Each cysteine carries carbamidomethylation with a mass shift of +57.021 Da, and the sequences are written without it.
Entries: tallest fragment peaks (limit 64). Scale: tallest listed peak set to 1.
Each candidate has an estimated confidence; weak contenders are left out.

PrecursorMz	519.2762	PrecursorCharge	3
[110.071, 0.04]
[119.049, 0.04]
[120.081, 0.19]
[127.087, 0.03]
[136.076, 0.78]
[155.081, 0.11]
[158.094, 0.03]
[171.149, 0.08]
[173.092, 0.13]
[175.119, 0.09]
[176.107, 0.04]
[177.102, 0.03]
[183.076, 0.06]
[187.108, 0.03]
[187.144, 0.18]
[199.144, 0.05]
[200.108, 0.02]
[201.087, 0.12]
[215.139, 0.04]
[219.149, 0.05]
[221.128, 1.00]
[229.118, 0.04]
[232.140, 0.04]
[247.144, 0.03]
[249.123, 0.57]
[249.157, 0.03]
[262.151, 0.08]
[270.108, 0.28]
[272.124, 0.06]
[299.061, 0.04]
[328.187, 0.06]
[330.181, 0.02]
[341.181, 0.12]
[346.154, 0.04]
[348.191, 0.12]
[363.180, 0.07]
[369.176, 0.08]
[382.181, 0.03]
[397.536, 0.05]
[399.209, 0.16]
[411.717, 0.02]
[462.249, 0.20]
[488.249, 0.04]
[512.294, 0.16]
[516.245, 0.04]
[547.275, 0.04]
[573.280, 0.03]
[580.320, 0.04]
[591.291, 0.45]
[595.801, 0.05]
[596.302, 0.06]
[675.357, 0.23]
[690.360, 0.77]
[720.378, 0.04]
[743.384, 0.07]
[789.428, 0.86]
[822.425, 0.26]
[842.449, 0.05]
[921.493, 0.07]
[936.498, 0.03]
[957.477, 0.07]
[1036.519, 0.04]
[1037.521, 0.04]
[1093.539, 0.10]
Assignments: y(4) at 580.32, y(5) at 743.38, y(6) at 842.45, y(7) at 957.48, b(2) at 215.14, a(2) at 187.14, immonium Y at 136.08
Candidate: TLEAALDVYYNRK
Match confidence: 90%
PTMs: none
Mass error: +1.6 ppm
Share of listed intensity explained: 14%
Backbone bonds with an ion: 5 of 12
Residues the ladder does not order: T1-L2, E3-L6, Y10-K13
Apparently also in the isolation window: TFVVEVMGR [z=2] - y(1) at 175.12, y(2) at 232.14, b(2) at 249.12, b(3) at 348.19, y(3) at 363.18, y(4) at 462.25, y(5) at 591.29, y(6) at 690.36, y(7) at 789.43, y(8) at 936.50

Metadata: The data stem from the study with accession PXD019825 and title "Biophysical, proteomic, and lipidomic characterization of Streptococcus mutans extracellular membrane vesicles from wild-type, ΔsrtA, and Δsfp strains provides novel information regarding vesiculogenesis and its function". The biological source of the sample is Streptococcus mutans serotype C. Bligh and Dyer protein extraction, trypsin/Lys-C digestion, nanoLC on C18 with a 260 min gradient, Q Exactive HF Orbitrap, label-free, data-dependent acquisition. Recorded for this sample: material: cytoplasmic membrane; medium: Terleckyj defined medium; genotype: sfp deletion. The proteins were cleaved with trypsin. Analysis was carried out on Q Exactive HF.